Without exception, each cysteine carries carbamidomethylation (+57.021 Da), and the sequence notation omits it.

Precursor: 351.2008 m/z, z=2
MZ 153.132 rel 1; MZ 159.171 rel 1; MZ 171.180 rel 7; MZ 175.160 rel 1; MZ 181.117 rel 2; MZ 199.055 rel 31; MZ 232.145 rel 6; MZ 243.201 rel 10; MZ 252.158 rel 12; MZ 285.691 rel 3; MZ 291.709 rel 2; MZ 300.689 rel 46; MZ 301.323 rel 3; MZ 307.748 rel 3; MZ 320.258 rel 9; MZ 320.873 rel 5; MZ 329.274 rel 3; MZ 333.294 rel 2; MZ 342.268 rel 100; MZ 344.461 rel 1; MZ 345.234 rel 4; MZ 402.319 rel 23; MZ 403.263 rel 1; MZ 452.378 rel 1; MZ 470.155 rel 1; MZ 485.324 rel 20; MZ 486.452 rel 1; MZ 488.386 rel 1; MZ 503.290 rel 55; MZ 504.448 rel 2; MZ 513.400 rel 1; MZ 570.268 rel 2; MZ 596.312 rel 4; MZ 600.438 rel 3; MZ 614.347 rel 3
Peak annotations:
232.145  y2+ +GR
345.234  y3+ +L
503.290  y5+ +TG
252.158  y5++
Best match: TPTGLGR
How sure: 65%

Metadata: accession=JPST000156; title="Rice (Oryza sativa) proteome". Sampled organism(s): Oryza sativa. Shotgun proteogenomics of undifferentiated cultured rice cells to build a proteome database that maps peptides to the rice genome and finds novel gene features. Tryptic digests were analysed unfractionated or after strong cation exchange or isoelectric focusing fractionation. Experimental condition: material: undifferentiated cultured cells; extract: tryptic digest. The protein sample was treated with trypsin for digestion. Analysis was carried out on LTQ Orbitrap.